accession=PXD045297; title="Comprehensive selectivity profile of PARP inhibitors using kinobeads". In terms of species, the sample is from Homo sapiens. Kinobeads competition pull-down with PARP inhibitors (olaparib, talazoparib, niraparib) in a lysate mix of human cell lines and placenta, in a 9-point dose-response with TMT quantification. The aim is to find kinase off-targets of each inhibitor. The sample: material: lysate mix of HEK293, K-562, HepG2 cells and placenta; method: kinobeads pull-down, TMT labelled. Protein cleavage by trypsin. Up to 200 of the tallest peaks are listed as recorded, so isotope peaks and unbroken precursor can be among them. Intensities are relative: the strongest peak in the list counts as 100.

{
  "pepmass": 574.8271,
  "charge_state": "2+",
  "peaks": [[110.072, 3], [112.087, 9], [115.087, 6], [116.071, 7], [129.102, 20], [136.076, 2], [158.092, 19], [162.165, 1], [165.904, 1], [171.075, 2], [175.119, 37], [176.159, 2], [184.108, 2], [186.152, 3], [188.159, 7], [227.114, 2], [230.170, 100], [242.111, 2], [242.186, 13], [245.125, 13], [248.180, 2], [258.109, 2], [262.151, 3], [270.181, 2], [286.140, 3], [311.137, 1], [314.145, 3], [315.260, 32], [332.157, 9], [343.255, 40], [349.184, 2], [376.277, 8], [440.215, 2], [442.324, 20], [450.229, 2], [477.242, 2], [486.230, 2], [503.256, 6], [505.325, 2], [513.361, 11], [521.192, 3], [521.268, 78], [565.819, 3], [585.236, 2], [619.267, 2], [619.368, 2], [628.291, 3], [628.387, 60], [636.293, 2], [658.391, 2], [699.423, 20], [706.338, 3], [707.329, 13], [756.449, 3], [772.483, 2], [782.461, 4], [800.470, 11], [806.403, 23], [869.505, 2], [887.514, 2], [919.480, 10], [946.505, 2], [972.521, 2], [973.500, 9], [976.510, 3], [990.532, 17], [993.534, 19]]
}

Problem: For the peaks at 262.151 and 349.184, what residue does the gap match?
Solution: A residue mass of 87.032, that of serine (S), matches the observed gap of 87.033.

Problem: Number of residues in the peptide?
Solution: 9 residues in total.

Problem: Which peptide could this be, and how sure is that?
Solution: [+229.1629]-IVADATSSR - almost certain, 99%

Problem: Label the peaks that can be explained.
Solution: 112.087 Imm-R-NH3; 158.092 y1-NH3; 175.119 y1; 230.170 whole tag; 245.125 y2-NH3; 258.109 internal ADA; 262.151 y2; 286.140 internal VAD; 315.260 a1; 332.157 y3-NH3; 343.255 b1; 349.184 y3; 442.324 b2; 450.229 y4; 503.256 y5-H2O; 513.361 b3; 521.268 y5; 565.819 p-H2O++; 619.267 y6-NH3; 628.387 b4; 636.293 y6; 699.423 b5; 707.329 y7; 782.461 b6-H2O; 800.470 b6; 806.403 y8; 887.514 b7

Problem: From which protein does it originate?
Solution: Isochorismatase domain-containing protein 1 (ISOC1, Q96CN7), residues 232 to 240.